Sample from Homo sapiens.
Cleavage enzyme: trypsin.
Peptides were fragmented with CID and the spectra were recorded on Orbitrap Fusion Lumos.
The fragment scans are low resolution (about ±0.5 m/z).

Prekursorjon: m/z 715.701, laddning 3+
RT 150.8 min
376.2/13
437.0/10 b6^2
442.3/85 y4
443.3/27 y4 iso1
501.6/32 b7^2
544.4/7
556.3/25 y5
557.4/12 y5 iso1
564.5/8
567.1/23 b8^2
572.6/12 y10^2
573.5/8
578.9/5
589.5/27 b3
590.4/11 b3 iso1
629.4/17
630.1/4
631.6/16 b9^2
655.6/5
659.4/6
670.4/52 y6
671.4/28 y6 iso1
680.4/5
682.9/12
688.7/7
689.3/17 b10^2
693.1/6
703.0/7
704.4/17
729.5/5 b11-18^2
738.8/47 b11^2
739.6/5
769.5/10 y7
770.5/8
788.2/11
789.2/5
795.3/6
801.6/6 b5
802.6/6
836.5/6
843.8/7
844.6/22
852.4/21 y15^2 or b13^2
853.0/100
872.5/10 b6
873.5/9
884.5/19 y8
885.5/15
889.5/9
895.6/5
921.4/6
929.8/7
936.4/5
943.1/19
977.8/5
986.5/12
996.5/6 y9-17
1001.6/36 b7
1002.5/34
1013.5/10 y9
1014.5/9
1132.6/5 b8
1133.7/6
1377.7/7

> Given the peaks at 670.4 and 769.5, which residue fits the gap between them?
Measured gap 99.1 versus residue mass 99.1: a match to valine (V).

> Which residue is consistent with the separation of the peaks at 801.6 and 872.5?
The match is alanine (A): gap 70.9, residue mass 71.0.

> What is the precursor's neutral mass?
Evaluating 3 × (m/z − 1.00728) gives 2144.081 Da.

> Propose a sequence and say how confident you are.
[TMT6plex]-VIFPDAEMEDVNNPGLR, probability 0.99

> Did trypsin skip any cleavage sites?
Zero missed sites.